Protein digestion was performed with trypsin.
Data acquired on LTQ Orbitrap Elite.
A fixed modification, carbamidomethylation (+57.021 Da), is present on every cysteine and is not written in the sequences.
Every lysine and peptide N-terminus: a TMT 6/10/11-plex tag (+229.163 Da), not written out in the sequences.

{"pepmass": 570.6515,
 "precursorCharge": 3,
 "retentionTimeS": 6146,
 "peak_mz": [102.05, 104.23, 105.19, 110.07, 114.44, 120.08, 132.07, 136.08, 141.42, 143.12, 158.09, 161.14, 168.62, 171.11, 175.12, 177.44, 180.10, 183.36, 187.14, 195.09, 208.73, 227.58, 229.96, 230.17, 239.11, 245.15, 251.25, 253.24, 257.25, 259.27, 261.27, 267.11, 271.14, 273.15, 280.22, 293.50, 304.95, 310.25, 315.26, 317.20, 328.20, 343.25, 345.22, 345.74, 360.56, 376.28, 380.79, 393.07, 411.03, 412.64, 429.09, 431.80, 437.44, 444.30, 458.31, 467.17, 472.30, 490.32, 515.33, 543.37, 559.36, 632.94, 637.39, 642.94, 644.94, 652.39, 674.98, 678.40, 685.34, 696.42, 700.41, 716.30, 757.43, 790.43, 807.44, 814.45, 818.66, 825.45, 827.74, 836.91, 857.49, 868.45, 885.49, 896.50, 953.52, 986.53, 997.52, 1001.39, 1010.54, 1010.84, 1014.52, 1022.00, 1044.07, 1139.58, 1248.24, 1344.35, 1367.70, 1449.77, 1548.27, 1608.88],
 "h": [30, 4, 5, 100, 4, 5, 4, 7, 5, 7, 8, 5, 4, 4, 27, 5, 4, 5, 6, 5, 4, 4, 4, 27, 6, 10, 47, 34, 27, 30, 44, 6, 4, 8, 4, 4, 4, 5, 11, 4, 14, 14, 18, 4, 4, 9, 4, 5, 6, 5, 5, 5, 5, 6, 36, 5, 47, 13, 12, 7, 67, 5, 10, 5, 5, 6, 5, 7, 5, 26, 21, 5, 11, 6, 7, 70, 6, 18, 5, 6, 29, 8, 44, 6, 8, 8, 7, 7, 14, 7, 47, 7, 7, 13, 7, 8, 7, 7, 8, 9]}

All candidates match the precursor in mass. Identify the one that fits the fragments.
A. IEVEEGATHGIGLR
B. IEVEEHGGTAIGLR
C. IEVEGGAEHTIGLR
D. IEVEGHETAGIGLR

Answer: C

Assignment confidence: confident, 99%
Annotated peaks: imm E = 102.05, imm H = 110.07, internal IG-CO = 143.12, y1-NH3 = 158.09, internal IG = 171.11, y1 = 175.12, intact tag = 230.17, internal HT = 239.11, internal EH = 267.11, a1 = 315.26, y3-NH3 = 328.20, b1 = 343.25, y3 = 345.22, a2 = 444.30, y4 = 458.31, b2 = 472.30, a3 = 543.37, y5 = 559.36, y6-H2O = 678.40, y6 = 696.42, b4 = 700.41, b5 = 757.43, b6 = 814.45, y7 = 825.45, a7 = 857.49, b7 = 885.49, y8 = 896.50, y9 = 953.52, y10 = 1010.54, b8 = 1014.52, y11 = 1139.58, y13 = 1367.70